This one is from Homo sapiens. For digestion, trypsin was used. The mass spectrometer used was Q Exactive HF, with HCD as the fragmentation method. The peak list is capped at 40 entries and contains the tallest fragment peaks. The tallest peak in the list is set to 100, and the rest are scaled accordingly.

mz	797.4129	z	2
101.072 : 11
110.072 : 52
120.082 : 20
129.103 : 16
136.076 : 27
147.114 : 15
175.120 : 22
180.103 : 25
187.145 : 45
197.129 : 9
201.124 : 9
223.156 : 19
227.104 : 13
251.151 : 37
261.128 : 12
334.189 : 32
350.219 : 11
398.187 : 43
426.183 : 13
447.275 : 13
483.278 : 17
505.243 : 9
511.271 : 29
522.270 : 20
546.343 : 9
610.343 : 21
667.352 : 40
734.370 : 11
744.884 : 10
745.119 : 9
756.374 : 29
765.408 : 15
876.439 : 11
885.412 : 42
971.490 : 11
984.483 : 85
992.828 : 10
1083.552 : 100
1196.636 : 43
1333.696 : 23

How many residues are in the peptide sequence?
It has 13 residues.

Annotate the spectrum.
ion	m/z
y1	175.12
y4	522.27
y6	756.37
y7	885.41
y8	984.48
y9	1083.55
y10	1196.64
y11	1333.70
y11++	667.35
b2	261.13
b3	398.19
b4	511.27
b5	610.34
y4-NH3	505.24
b2-CH4SO	197.13
b3-CH4SO	334.19
b4-CH4SO	447.28
b5-CH4SO	546.34
a4	483.28
prec-CH4SO++	765.41
internal HL-CO	223.16
internal HL	251.15
internal HLV	350.22
immonium H	110.07
immonium F	120.08
immonium Y	136.08

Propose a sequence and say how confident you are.
LM[Oxidation]HLVVESFPSYR
Confidence: 99%
Also possible: n/a